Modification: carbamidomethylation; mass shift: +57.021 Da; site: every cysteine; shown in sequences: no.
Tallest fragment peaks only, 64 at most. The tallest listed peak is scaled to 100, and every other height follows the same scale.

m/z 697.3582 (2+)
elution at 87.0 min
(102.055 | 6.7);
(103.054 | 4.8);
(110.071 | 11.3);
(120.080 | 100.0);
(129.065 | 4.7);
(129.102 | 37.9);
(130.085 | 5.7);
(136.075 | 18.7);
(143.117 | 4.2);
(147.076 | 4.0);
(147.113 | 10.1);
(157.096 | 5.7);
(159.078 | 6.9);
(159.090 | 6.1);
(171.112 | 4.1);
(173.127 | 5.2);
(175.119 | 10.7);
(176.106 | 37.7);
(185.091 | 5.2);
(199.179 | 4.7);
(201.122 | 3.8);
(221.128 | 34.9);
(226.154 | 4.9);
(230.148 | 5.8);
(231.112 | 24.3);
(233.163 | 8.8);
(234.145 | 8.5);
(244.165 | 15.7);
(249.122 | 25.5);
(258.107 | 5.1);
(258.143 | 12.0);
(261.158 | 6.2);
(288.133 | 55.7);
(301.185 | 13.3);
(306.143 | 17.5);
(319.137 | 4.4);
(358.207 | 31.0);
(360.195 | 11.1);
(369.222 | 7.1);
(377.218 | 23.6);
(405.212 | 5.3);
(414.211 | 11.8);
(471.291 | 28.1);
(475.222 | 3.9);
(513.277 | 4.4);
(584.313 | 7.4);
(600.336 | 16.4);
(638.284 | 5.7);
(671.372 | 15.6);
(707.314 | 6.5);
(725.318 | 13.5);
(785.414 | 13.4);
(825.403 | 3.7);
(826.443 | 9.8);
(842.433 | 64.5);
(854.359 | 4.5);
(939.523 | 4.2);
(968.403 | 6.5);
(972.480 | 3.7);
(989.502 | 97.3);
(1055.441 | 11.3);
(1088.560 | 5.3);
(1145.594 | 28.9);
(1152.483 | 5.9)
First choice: FTGVFGNAELGGPK
ID confidence: confident
Mods: none; Theoretical neutral mass: 1392.7038 Da; Cleavages seen: 12 of 13; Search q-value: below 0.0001; Protein match: SLC8A (MEDL_51639, A0A8S3U1S0); Position in protein: 717-730; Protein's organism: Mytilus edulis; Measured neutral mass: 1392.702 Da; Residues whose order the peaks leave open: F1-T2
Interpreted peaks: 120.080: imm. F, 989.502: y10, 842.433: y9, 288.133: b3-H2O, 129.102: y1-H2O, 221.128: a2, 358.207: y4, 1145.594: y12, 471.291: y5, 249.122: b2, 231.112: b2-H2O, 377.218: a4, 306.143: b3, 600.336: y6, 244.165: y2, 671.372: y7, 785.414: y8, 301.185: y3, 258.143: internal-TGV, 147.113: y1, 159.078: internal-TG, 102.055: imm. E, 130.085: y1-NH3, 157.096: internal-GV, 405.212: b4, 1088.560: y11, 226.154: y2-H2O, 319.137: internal-FGN, 143.117: internal-LG-CO, 171.112: internal-LG, 825.403: y9-NH3, 972.480: y10-NH3

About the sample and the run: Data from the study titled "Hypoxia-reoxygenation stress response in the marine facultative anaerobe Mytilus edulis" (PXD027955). In terms of species, the sample is from Mytilus edulis. Conditions of this sample: material: digestive gland mitochondria; extract: phosphoprotein enrichment; treatment: normoxic control. Digestion: trypsin. Analysis was carried out on Q Exactive.